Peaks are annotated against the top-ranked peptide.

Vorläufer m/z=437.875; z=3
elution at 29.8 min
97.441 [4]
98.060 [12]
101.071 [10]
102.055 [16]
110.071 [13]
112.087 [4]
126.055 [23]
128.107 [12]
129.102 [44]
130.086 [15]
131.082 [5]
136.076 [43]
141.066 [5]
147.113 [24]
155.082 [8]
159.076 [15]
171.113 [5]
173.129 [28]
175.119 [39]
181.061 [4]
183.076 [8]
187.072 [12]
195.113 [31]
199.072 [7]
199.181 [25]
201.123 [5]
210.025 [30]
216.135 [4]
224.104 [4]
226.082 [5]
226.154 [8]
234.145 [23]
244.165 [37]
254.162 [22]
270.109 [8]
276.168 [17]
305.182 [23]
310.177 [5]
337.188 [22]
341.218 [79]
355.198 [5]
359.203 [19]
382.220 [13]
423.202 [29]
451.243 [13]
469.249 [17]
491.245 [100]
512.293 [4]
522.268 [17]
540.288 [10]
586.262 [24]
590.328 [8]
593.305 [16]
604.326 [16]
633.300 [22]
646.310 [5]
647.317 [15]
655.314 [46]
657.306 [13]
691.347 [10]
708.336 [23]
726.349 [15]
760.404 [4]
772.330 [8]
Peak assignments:
* 175.119 = y1
* 276.168 = y2
* 423.202 = y3
* 586.262 = y4
* 657.306 = y5
* 772.330 = y6
* 254.162 = b2
* 382.220 = b3
* 469.249 = b4
* 540.288 = b5
* 655.314 = b6
* 726.349 = b7
* 359.203 = y3-CH4SO
* 522.268 = y4-CH4SO
* 593.305 = y5-CH4SO
* 451.243 = b4-H2O
* 708.336 = b7-H2O
* 512.293 = a5
* 101.071 = immonium Q
* 112.087 = immonium R-NH3
* 136.076 = immonium Y
Possible sequences:
- RPQSADAYM(ox)TR - confident, 99%
Mods: oxidation on M9
Formula: C53H86N18O19S
Monoisotopic mass: 1310.6037 Da
Share of listed intensity explained: 35%
Bond coverage: 9 of 10
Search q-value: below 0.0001
Species: Mus musculus
Observed mass: 1310.603 Da

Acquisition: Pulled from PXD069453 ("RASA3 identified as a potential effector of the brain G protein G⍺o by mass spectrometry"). The specimen is from Mus musculus. Recorded for this sample: material: whole brain lysate immunoprecipitate; treatment: control IgG IP; extract: gel plug in-gel tryptic digest. Cleaved with trypsin. Acquisition was done on Q Exactive Plus.